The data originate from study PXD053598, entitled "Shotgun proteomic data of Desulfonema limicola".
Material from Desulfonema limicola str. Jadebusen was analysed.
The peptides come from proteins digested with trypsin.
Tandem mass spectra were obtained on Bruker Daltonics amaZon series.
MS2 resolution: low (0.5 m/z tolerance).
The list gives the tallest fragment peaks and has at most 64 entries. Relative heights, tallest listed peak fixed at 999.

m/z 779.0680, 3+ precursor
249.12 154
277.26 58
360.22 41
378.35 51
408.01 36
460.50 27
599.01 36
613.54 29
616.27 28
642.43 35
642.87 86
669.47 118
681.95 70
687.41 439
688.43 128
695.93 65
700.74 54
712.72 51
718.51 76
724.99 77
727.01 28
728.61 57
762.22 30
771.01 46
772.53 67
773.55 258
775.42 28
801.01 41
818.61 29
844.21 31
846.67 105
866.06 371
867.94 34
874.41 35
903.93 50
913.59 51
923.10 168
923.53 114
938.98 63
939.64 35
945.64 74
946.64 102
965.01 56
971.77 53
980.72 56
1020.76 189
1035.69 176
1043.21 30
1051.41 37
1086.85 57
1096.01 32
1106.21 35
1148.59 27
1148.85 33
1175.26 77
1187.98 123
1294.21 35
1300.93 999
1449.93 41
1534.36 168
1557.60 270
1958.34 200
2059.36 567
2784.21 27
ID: YITLDGEKDINQVKEELLSK (prob. 0.99)
Calculated mass: 2334.2319 Da
Precursor error: -21.3 ppm
Intensity explained: 53%
From protein: Adenylate kinase (adk, A0A975BBR9)
Residues the ladder does not order: Y1-I2, D5-E7, K8-D9, N11-Q12, L17-K20
Interpreted peaks: 460.50 is y4+, 718.51 is y6+, 846.67 is y7+, 945.64 is y8+, 1187.98 is y10+, 1300.93 is y11+, 772.53 is y13++, 923.10 is y16++, 1958.34 is y17+, 2059.36 is y18+, 687.41 is y18+++, 277.26 is b2+, 378.35 is b3+, 1035.69 is b9+, 1148.85 is b10+, 874.41 is b15++, 249.12 is a2+, 773.55 is precursor-H2O+++